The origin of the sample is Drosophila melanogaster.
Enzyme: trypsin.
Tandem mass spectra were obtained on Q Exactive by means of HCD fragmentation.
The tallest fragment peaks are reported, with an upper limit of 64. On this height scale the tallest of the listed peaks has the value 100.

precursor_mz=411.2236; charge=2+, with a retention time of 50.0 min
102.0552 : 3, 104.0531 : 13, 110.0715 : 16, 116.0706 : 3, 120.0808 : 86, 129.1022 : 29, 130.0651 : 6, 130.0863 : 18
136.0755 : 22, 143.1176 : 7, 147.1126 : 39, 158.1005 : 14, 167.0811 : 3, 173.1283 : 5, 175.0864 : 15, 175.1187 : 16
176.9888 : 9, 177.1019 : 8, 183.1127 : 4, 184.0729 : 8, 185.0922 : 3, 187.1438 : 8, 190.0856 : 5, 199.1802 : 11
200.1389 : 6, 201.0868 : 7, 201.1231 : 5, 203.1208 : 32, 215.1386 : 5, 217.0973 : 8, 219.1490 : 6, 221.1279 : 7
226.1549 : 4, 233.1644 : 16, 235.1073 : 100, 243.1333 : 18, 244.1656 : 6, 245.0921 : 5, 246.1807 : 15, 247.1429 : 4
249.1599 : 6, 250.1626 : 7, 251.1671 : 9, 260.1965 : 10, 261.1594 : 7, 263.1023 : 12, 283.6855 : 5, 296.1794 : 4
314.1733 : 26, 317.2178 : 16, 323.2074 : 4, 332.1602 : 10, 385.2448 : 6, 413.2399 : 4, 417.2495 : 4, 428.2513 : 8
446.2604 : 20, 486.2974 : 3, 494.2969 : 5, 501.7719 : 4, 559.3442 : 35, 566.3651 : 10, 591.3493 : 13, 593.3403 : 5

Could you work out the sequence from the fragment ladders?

The precursor's neutral mass is 820.433 Da, given m/z 411.2236 and charge 2+.

y series | from C-terminus | start H2O + H+ (19.018):
y1 147.1126: +128.0948 = K
y2 246.1807: +99.0681 = V
y3 317.2178: +71.0371 = A
y4 446.2604: +129.0426 = E
y5 559.3442: +113.0838 = L/I
From: last y ion; to: whole peptide (MH+); difference: 262.10 = maybe D + F, or M + M; order not shown

Combined: {262.10}LEAVK. These steps give only the mass of each gap. Mass does not tell L from I, so L stands for either.

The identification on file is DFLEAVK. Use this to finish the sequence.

DF weighs 262.095, for the gap of 262.10.
The peptide's calculated mass is 820.433 Da.

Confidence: secure, 99%
Fragment annotation: 147.11 y1 | 246.18 y2 | 317.22 y3 | 446.26 y4 | 559.34 y5 | 263.10 b2 | 129.10 y1-H2O | 130.09 y1-NH3 | 428.25 y4-H2O | 245.09 b2-H2O | 235.11 a2 | 201.09 int. EA | 215.14 int. LE-CO | 233.16 int. FL-CO | 243.13 int. LE | 261.16 int. FL | 314.17 int. LEA | 413.24 int. LEAV | 102.06 immonium E | 120.08 immonium F